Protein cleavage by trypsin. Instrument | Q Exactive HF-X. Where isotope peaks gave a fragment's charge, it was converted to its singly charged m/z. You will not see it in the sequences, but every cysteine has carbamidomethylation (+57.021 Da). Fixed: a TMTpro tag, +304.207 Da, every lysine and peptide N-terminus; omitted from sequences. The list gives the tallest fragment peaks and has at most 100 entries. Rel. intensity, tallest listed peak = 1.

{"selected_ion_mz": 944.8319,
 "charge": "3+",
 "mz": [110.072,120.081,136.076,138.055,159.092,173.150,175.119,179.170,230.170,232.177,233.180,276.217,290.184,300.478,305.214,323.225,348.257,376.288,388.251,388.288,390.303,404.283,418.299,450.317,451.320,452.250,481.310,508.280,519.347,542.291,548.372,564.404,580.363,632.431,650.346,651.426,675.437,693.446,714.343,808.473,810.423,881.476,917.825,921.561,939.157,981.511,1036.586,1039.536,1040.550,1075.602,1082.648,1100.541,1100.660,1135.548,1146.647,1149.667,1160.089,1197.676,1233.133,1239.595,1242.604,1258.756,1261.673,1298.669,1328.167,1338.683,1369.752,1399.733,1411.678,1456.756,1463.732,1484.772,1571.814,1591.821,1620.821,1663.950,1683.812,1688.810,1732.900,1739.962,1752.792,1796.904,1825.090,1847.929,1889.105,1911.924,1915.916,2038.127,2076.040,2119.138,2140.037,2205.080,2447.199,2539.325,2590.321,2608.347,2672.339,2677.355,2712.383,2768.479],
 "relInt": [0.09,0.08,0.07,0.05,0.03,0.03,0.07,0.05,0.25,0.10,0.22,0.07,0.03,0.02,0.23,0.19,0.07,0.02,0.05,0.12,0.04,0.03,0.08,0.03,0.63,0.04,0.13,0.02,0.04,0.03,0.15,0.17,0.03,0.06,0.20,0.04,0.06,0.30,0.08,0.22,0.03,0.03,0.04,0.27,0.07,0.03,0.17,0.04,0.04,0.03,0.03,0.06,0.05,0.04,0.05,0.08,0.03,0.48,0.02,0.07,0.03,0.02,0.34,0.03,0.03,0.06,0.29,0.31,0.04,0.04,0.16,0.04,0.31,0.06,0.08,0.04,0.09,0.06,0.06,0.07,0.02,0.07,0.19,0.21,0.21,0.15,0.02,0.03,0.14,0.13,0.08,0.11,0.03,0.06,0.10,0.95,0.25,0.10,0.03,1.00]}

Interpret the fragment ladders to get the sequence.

Precursor m/z = 944.8319, charge = 3+, neutral mass = 2831.474 Da.

y ladder as read from the C-terminus, with water plus a proton (19.018) as the base:
y1 451.320: +432.302 = K(+304.21)
y2 564.404: +113.084 = L/I
y3 693.446: +129.042 = E
y4 808.473: +115.027 = D
y5 921.561: +113.088 = L/I
y6 1036.586: +115.025 = D
y7 1149.667: +113.081 = L/I
y9 1369.752: +220.085 = a gap that fits G + Y (order open)
y10 1484.772: +115.020 = D
y11 1571.814: +87.042 = S
y13 2119.138: +547.324 = a gap that fits D + K(+304.21) (order open)
Beyond the last y ion, up to the whole peptide (MH+): 713.34 = an open gap

b ions read from the N-terminal end; the starting point is a proton (1.007):
b1 452.250: +451.243 = M(+15.99) with the terminal +304.21
b3 714.343: +262.093 = a gap that fits D + F, or M + M (order open)
b4 1146.647: +432.304 = K(+304.21)
b5 1261.673: +115.026 = a gap consistent with D
b7 1463.732: +202.059 = a gap that fits A + M, or D + S (order open)
b9 1683.812: +220.080 = a gap that fits G + Y (order open)
b10 1796.904: +113.092 = L/I
b11 1911.924: +115.020 = D
b13 2140.037: +228.113 = a gap that fits D + L/I, or E + V, or M + P (order open)
Between the last b ion and the whole peptide (MH+ - H2O): 674.43 = an open gap

Partial sequence: M[Oxidation](262.093 Da)K(115.026 Da)SD(220.080 Da)LDLDELK. L is written for L/I.

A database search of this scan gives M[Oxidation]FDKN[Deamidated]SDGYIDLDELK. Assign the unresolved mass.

The gap of 262.093 is FD, calculated 262.095.
The gap of 115.026 is N[Deamidated], calculated 115.027.
The gap of 220.080 is GY, calculated 220.085.
Total: 2831.472 Da calculated, 2831.474 Da from the precursor.

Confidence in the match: 0.99
Peak labels:
451.320  y1
1197.676  b5-CH4SO
1261.673  b5
1571.814  y11
1399.733  b7-CH4SO
693.446  y3
1369.752  y9
921.561  y5
305.214  cleaved tag
808.473  y4
1847.929  b11-CH4SO
650.346  b3-CH4SO
1036.586  y6
564.404  y2
1463.732  b7
1911.924  b11
2076.040  b13-CH4SO
2119.138  y13
2205.080  b14-CH4SO
1683.812  b9
1149.667  y7
714.343  b3
120.081  immonium F
2140.037  b13
1796.904  b10
136.076  immonium Y
939.157  precursor-NH3 3+
1732.900  b10-CH4SO
675.437  y3-H2O
1146.647  b4
452.250  b1
1456.756  b8-CH4SO
1484.772  y10
1082.648  b4-CH4SO
810.423  internal-FDKN[Deamidated]